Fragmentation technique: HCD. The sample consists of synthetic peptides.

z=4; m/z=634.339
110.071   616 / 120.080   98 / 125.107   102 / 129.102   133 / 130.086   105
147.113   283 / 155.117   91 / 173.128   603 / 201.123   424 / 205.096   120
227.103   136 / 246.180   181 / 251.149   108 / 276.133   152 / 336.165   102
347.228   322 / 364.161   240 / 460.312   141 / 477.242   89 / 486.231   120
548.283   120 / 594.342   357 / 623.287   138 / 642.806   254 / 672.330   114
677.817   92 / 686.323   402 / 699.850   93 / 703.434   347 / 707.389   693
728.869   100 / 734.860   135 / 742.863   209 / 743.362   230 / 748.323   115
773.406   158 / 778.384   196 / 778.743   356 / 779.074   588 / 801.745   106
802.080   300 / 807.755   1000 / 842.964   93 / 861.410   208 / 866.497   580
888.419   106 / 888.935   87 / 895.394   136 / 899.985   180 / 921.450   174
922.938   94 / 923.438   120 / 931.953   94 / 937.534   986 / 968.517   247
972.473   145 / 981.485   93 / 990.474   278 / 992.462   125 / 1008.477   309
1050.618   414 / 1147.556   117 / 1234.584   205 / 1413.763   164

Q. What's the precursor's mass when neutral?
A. It comes to 2533.327 Da, via (m/z − 1.00728) × 4.

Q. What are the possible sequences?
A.
1) LSGNNLHNASIPEHLAYGSVITVK (99%)

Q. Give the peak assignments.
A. 110.071 = H immonium, 129.102 = y(1)-H2O, 130.086 = y(1)-NH3, 147.113 = y(1), 173.128 = a(2), 201.123 = b(2), 227.103 = internal-PE, 246.180 = y(2), 251.149 = internal-LH, 347.228 = y(3), 364.161 = internal-PEH, 460.312 = y(4), 477.242 = internal-IPEH, 486.231 = b(5), 548.283 = internal-PEHLA, 594.342 = y(11)++, 703.434 = y(7), 707.389 = y(13)++, 742.863 = b(14)++, 743.362 = b(14)++ isotope, 778.743 = y(22)+++, 779.074 = y(22)+++ isotope, 807.755 = y(23)+++, 842.964 = y(16)++, 866.497 = y(8), 899.985 = y(17)++, 921.450 = b(9), 937.534 = y(9), 968.517 = y(18)++, 990.474 = b(10)-H2O, 1008.477 = b(10), 1050.618 = y(10), 1413.763 = y(13)